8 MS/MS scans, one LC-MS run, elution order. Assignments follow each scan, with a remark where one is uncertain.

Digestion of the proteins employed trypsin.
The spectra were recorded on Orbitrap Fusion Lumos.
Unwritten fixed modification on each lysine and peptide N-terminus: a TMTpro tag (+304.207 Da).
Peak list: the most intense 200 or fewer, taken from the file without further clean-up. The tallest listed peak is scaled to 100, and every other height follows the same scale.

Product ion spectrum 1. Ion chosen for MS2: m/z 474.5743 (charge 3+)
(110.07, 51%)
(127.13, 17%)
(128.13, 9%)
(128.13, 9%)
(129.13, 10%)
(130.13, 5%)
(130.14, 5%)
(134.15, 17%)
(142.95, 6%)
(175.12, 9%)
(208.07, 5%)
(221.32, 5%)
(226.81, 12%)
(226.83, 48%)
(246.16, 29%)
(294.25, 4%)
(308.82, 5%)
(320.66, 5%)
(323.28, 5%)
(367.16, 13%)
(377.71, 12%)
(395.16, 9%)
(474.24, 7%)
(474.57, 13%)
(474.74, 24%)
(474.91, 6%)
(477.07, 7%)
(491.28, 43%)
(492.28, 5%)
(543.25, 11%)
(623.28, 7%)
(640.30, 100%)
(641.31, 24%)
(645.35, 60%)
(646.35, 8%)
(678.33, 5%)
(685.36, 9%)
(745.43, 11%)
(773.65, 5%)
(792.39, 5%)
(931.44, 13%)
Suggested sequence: GEPGHPD(-h2o)AEAR 60%; else GEPGHPDAE(-h2o)AR 25%
Matched peaks (best match):
- y1 +R, 175.12
- y2 +A, 246.16
- y5 +D(-h2o)AE, 543.25
- y6 +P, 640.30
- y6^2+, 320.66
- y9 +PGH, 931.44
- b2 +GE, 491.28
- b4 +PG, 645.35
- y6-NH3, 623.28
- prec^3+, 474.57
- PD(-h2o)AE internal, 395.16
- imm(H), 110.07
- reporter ion, 127.13
- reporter ion, 128.13
- reporter ion, 128.13
- reporter ion, 129.13
- reporter ion, 130.13
- reporter ion, 130.14
- reporter ion, 134.15
- prec^3+ 13C, 474.91
- b2 13C, 492.28
- y6 13C, 641.31
- b4 13C, 646.35

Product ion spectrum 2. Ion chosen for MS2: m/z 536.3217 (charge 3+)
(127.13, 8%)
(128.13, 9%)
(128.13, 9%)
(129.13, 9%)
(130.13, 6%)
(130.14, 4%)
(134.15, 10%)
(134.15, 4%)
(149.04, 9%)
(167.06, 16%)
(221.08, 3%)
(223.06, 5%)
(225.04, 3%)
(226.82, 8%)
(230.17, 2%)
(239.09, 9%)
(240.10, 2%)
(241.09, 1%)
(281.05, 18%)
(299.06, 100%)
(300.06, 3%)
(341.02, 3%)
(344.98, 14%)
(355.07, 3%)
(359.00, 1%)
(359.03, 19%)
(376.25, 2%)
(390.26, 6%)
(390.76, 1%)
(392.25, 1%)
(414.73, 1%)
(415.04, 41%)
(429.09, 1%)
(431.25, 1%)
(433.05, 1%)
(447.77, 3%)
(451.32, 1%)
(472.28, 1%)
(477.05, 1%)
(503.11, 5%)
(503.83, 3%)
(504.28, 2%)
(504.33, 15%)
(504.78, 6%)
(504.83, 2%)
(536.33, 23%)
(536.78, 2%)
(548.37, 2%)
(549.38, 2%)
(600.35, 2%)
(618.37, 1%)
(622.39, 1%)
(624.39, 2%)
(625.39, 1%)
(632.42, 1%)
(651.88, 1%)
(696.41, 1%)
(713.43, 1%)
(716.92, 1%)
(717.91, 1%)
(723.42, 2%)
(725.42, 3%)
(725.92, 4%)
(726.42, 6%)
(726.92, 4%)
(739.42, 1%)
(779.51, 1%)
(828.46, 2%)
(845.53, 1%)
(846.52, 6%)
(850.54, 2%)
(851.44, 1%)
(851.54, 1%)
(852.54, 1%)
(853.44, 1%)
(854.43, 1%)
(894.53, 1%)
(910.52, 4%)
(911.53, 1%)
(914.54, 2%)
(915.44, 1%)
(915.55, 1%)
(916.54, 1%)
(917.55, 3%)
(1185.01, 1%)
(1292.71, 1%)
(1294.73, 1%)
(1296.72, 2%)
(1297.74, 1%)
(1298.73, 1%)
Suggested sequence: SHALN(deam)ATKR 55%
Matched peaks:
- y4, 779.51
- y4^2+, 390.26
- y5 +N(deam), 894.53
- y5^2+, 447.77
- b1 +S, 392.25
- b3 +HA, 600.35
- b4 +L, 713.43
- b5 +N(deam), 828.46
- b5^2+, 414.73
- b8^2+ +ATK, 716.92
- reporter ion, 127.13
- reporter ion, 128.13
- reporter ion, 128.13
- reporter ion, 129.13
- reporter ion, 130.13
- reporter ion, 130.14
- reporter ion, 134.15
- reporter ion, 134.15
- y4^2+ 13C, 390.76

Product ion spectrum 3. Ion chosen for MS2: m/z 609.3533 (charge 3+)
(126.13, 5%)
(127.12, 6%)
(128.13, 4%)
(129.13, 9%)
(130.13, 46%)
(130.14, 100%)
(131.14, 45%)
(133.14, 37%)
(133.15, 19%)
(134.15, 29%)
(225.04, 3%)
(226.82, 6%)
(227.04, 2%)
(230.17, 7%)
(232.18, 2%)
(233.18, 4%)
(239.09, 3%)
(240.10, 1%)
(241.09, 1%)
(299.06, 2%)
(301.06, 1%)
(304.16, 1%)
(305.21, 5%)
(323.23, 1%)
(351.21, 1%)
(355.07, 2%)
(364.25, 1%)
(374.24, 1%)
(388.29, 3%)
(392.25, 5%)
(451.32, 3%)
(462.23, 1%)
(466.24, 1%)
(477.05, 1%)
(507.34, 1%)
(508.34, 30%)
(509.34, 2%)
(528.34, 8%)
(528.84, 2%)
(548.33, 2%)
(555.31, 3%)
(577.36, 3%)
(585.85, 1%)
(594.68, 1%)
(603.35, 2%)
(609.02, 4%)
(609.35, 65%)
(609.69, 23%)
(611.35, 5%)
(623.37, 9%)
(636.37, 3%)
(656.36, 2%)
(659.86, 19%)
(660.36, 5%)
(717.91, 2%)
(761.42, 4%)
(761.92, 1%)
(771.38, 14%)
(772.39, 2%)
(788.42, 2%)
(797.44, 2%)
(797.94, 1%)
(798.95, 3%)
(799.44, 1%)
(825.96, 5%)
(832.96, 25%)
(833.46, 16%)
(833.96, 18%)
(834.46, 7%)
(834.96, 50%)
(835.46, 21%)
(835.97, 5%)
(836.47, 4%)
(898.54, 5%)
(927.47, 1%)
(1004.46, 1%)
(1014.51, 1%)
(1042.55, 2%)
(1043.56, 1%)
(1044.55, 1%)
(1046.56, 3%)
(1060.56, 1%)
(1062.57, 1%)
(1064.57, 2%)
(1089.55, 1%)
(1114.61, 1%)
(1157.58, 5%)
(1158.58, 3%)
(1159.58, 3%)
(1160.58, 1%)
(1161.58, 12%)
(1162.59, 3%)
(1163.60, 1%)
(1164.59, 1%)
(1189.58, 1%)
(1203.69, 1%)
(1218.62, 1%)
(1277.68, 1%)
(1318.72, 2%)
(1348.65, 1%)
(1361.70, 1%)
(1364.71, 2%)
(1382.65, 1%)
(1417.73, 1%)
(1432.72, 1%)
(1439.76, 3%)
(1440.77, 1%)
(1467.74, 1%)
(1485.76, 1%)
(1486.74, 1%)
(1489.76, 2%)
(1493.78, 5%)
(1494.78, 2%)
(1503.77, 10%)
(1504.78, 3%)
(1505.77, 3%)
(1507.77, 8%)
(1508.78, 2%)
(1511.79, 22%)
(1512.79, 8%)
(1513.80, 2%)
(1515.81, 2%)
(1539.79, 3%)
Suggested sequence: SYTDKN(deam)GK 99%
Modifications: deamidation on N6 | Elemental formula: C62[13C]21H135N13[15N]6O25 | Organism: Bdellovibrio bacteriovorus | Residues whose order the peaks leave open: none
Matched peaks:
- y1 +K, 451.32
- y2 +G, 508.34
- y3 +N(deam), 623.37
- y4^2+ +K, 528.34
- y5^2+ +D, 585.85
- y6^2+ +T, 636.37
- y7^2+ +Y, 717.91
- b1 +S, 392.25
- b2 +Y, 555.31
- b3 +T, 656.36
- b4 +D, 771.38
- b5 +K, 1203.69
- b6 +N(deam), 1318.72
- b6^2+, 659.86
- a1, 364.25
- prec-H2O^3+, 603.35
- prec^3+, 609.35
- cleaved tag, 305.21
- reporter ion, 126.13
- reporter ion, 127.12
- reporter ion, 128.13
- reporter ion, 129.13
- reporter ion, 130.13
- reporter ion, 130.14
- reporter ion, 131.14
- reporter ion, 133.14
- reporter ion, 133.15
- reporter ion, 134.15
- y2 13C, 509.34
- y4^2+ 13C, 528.84
- prec^3+ 13C, 609.69
- b6^2+ 13C, 660.36
- b4 13C, 772.39

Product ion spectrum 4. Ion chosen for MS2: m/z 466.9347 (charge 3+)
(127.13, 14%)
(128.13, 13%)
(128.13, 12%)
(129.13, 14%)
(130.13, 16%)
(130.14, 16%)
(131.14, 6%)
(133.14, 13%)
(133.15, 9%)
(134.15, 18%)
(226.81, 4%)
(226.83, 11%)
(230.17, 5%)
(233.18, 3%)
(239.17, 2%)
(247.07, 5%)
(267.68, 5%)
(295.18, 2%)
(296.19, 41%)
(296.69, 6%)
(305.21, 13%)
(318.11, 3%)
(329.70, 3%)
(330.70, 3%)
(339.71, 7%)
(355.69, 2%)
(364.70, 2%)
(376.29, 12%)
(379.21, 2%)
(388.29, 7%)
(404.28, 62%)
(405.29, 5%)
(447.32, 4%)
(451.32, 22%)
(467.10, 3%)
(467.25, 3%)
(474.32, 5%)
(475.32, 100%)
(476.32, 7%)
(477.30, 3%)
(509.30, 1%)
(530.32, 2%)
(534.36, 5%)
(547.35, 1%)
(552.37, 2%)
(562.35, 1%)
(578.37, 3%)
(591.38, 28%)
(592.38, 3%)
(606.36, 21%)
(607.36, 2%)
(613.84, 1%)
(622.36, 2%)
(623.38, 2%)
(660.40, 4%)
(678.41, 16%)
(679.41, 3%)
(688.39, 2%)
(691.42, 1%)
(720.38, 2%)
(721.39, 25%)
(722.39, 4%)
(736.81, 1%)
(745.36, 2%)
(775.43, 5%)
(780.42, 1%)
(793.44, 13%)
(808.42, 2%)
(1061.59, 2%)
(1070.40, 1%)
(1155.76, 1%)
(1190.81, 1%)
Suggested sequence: VAMDSGT(-h2o)K 90%
Modifications: dehydration on T7 | Elemental formula: C48[13C]14H105N11[15N]4O18S | Organism: Bdellovibrio bacteriovorus | Residues whose order the peaks leave open: none
Matched peaks:
- y1 +K, 451.32
- y2 +T(-h2o), 534.36
- y2^2+, 267.68
- y3 +G, 591.38
- y3^2+, 296.19
- y4 +S, 678.41
- y4^2+, 339.71
- y5 +D, 793.44
- b1 +V, 404.28
- b2 +A, 475.32
- b3 +M, 606.36
- b4 +D, 721.39
- b5 +S, 808.42
- y4-H2O, 660.40
- y4-H2O^2+, 330.70
- y5-H2O, 775.43
- a1, 376.29
- a2, 447.32
- a3, 578.37
- a5, 780.42
- MD internal, 247.07
- AMD internal, 318.11
- cleaved tag, 305.21
- reporter ion, 127.13
- reporter ion, 128.13
- reporter ion, 128.13
- reporter ion, 129.13
- reporter ion, 130.13
- reporter ion, 130.14
- reporter ion, 131.14
- reporter ion, 133.14
- reporter ion, 133.15
- reporter ion, 134.15
- y3^2+ 13C, 296.69
- b1 13C, 405.29
- b2 13C, 476.32
- y3 13C, 592.38
- b3 13C, 607.36
- y4 13C, 679.41
- b4 13C, 722.39

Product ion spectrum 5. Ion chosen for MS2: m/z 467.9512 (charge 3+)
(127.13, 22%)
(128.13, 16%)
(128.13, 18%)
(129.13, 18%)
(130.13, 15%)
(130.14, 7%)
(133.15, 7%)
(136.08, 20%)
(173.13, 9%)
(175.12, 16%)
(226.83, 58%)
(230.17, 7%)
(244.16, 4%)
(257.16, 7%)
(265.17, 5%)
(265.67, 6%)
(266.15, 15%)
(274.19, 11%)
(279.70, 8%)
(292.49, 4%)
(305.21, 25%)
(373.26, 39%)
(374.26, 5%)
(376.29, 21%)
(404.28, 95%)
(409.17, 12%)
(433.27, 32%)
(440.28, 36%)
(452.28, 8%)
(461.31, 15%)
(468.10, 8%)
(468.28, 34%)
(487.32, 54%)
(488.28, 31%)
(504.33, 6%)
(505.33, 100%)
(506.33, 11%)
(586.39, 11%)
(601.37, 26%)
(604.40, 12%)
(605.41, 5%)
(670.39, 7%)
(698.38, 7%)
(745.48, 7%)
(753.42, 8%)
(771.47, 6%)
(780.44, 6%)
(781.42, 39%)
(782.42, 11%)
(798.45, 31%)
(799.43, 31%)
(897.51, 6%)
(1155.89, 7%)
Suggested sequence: VTVQS(-h2o)LDVVR 90%
Modifications: dehydration on S5 | Elemental formula: C56[13C]7H109N15[15N]2O18 | Residues whose order the peaks leave open: none
Matched peaks:
- y1 +R, 175.12
- y2 +V, 274.19
- y3 +V, 373.26
- y4 +D, 488.28
- y5 +L, 601.37
- y6 +S(-h2o), 670.39
- y7 +Q, 798.45
- y8 +V, 897.51
- b1 +V, 404.28
- b2 +T, 505.33
- b3 +V, 604.40
- y2-NH3, 257.16
- y7-H2O, 780.44
- y7-NH3, 781.42
- b2-H2O, 487.32
- b3-H2O, 586.39
- a1, 376.29
- cleaved tag, 305.21
- reporter ion, 127.13
- reporter ion, 128.13
- reporter ion, 128.13
- reporter ion, 129.13
- reporter ion, 130.13
- reporter ion, 130.14
- reporter ion, 133.15
- y3 13C, 374.26
- b2 13C, 506.33
- b3 13C, 605.41
- y7-NH3 13C, 782.42

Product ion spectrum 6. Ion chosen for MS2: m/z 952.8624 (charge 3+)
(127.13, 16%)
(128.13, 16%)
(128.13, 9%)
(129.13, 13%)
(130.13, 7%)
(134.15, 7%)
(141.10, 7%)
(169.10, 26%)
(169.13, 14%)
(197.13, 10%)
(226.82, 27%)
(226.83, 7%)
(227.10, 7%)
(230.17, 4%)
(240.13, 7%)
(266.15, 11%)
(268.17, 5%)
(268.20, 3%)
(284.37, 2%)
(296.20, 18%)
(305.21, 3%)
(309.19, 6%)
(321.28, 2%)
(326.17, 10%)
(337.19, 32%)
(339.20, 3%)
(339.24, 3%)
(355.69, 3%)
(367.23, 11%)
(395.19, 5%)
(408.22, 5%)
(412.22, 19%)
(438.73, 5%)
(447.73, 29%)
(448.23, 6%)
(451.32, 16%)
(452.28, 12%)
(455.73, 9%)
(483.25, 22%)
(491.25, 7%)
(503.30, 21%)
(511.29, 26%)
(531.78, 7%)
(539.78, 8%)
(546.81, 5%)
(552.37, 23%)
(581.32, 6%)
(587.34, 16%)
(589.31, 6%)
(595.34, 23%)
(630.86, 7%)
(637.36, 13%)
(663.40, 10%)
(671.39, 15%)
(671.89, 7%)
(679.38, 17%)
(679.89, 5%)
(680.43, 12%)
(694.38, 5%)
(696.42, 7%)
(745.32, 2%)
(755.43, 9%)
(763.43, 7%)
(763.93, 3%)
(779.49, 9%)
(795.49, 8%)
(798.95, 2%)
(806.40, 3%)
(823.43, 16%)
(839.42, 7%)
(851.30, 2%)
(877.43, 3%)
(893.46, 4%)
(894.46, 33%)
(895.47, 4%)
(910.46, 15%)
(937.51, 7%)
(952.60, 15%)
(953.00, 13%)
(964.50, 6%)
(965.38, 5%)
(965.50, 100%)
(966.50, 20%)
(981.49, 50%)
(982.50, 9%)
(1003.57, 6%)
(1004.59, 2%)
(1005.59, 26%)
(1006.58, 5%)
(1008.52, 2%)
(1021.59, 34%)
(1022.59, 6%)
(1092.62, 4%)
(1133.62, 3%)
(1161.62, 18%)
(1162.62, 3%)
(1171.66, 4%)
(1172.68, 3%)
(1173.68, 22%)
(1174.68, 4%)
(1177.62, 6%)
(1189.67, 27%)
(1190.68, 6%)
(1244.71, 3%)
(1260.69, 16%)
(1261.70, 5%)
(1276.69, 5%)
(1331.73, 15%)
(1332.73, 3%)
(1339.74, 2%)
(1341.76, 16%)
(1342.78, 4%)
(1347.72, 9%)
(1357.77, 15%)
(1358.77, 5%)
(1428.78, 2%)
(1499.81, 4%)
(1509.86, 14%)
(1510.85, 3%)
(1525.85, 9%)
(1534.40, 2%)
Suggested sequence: FGQGEAAPVVAPAPAPAP(ox)EVQTK 50%; else FGQGEAAPVVAPAP(ox)APAPEVQTK 20%
Matched peaks (best match):
- y1 +K, 451.32
- y2 +T, 552.37
- y3 +Q, 680.43
- y4 +V, 779.49
- y6 +P(ox)E, 1021.59
- y6^2+, 511.29
- y7 +A, 1092.62
- y7^2+, 546.81
- y8 +P, 1189.67
- y8^2+, 595.34
- y9^2+ +A, 630.86
- y10 +P, 1357.77
- y10^2+, 679.38
- y12 +PA, 1525.85
- y12^2+, 763.43
- y13^2+ +A, 798.95
- b1 +F, 452.28
- b3 +GQ, 637.36
- b4 +G, 694.38
- b5 +E, 823.43
- b6 +A, 894.46
- b7 +A, 965.50
- b9 +PV, 1161.62
- b10 +V, 1260.69
- b11 +A, 1331.73
- b12 +P, 1428.78
- b13 +A, 1499.81
- y3-NH3, 663.40
- y6-H2O, 1003.57
- y8-H2O, 1171.66
- y10-H2O, 1339.74
- b5-NH3, 806.40
- b6-NH3, 877.43
- a7, 937.51
- a9, 1133.62
- AP-CO internal, 141.10
- AP internal, 169.10
- PV-CO internal, 169.13
- PV internal, 197.13
- AAP internal, 240.13
- PAP internal, 266.15
- APV internal, 268.17
- PVV internal, 296.20
- APAP internal, 337.19
- AAPV internal, 339.20
- APVV internal, 367.23
- cleaved tag, 305.21
- reporter ion, 127.13
- reporter ion, 128.13
- reporter ion, 128.13
- reporter ion, 129.13
- reporter ion, 130.13
- reporter ion, 134.15
- y10^2+ 13C, 679.89
- y12^2+ 13C, 763.93
- b6 13C, 895.47
- b7 13C, 966.50
- y6-H2O 13C, 1004.59
- y6 13C, 1022.59
- b9 13C, 1162.62
- y8 13C, 1190.68
- b10 13C, 1261.70
- b11 13C, 1332.73
- y10 13C, 1358.77

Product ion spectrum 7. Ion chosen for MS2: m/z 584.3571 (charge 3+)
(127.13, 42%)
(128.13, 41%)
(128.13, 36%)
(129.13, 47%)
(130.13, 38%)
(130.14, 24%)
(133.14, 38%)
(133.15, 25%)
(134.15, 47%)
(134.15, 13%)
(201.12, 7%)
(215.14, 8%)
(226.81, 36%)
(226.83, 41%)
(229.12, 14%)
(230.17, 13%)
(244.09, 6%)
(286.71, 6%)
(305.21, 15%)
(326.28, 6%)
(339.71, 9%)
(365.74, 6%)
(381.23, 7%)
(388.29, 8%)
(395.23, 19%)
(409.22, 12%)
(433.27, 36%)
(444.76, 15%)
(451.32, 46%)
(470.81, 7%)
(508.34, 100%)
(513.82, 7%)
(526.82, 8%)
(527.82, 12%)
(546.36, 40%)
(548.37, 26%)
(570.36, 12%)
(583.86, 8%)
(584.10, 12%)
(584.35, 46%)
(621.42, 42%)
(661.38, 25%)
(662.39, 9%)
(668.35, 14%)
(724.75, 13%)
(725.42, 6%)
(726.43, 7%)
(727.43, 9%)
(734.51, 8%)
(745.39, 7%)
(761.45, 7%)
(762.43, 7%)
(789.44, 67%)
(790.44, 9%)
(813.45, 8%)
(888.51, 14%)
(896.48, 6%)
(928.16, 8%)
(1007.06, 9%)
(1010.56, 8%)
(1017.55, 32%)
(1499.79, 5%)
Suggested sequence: QLN(deam)QVEILGK 98%
Modifications: deamidation on N3 | Elemental formula: C66[13C]14H137N15[15N]4O23 | Residues whose order the peaks leave open: none
Matched peaks:
- y1 +K, 451.32
- y2 +G, 508.34
- y3 +L, 621.42
- y4 +I, 734.51
- b1 +Q, 433.27
- b2 +L, 546.36
- b3 +N(deam), 661.38
- b4 +Q, 789.44
- b5 +V, 888.51
- b6 +E, 1017.55
- a4, 761.45
- prec^3+, 584.35
- LN(deam)-CO internal, 201.12
- LN(deam) internal, 229.12
- N(deam)Q internal, 244.09
- cleaved tag, 305.21
- reporter ion, 127.13
- reporter ion, 128.13
- reporter ion, 128.13
- reporter ion, 129.13
- reporter ion, 130.13
- reporter ion, 130.14
- reporter ion, 133.14
- reporter ion, 133.15
- reporter ion, 134.15
- reporter ion, 134.15
- b3 13C, 662.39
- b4 13C, 790.44

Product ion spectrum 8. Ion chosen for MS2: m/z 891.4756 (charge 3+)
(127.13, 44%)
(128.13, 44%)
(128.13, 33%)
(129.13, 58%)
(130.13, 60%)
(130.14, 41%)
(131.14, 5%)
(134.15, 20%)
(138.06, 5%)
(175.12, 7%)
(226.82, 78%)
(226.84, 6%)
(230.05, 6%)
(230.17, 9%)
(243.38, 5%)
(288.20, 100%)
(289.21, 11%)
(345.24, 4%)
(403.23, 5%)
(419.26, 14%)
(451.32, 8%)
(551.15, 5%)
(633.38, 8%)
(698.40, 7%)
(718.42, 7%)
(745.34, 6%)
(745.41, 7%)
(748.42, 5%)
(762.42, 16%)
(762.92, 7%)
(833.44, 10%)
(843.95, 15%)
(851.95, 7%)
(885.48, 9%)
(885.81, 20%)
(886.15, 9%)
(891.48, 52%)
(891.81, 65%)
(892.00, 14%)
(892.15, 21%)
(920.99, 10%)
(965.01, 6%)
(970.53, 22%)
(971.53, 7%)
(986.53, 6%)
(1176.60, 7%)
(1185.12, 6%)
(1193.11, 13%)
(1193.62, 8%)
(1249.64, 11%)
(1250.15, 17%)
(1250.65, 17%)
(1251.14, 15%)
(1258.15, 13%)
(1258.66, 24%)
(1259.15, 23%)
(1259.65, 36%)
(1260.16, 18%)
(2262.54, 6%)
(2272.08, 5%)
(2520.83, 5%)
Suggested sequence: NWIDKEEYP(ox)QSAAIDLR 70%
Matched peaks:
- y1 +R, 175.12
- y2 +L, 288.20
- y3 +D, 403.23
- y7, 745.41
- y9 +P(ox)Q, 986.53
- b1 +N, 419.26
- b3 +WI, 718.42
- b4 +D, 833.44
- b5^2+ +K, 633.38
- b7^2+ +EE, 762.42
- b8^2+ +Y, 843.95
- b15^2+, 1193.11
- b16^2+ +L, 1249.64
- prec-H2O^3+, 885.48
- prec-NH3^3+, 885.81
- prec^3+, 891.48
- reporter ion, 127.13
- reporter ion, 128.13
- reporter ion, 128.13
- reporter ion, 129.13
- reporter ion, 130.13
- reporter ion, 130.14
- reporter ion, 131.14
- reporter ion, 134.15
- y2 13C, 289.21
- b7^2+ 13C, 762.92
- prec-NH3^3+ 13C, 886.15
- prec^3+ 13C, 891.81
- prec^3+ 13C2, 892.15
- b15^2+ 13C, 1193.62
- b16^2+ 13C, 1250.15
- b16^2+ 13C2, 1250.65
- b16^2+ 13C3, 1251.14